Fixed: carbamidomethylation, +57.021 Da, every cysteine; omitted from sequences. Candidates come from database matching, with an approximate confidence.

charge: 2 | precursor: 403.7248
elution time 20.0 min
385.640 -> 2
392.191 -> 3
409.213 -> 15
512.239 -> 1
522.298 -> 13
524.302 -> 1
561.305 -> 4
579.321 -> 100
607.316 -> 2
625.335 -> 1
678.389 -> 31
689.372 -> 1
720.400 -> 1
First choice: GAVGISFR, almost certain, 99%
PTMs: none | Error: -11.9 ppm | Share of listed intensity explained: 95% | Cleavages seen: 4 of 7 | Protein match: Superoxide dismutase copper/zinc binding domain-containing protein (PDIGIT_LOCUS5991, A0A9W4XIK0) | Species: Periconia digitata
Ion assignments:
mz,ion
409.213,y3+
522.298,y4+
579.321,y5+
678.389,y6+
392.191,y3-NH3+
561.305,y5-H2O+

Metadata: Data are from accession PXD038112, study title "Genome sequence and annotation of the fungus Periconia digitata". organism=Periconia digitata. Sample details: strain: Y3 (CNCM I-4278); material: mycelium. Proteins were digested with trypsin. The measurements were made on timsTOF Pro.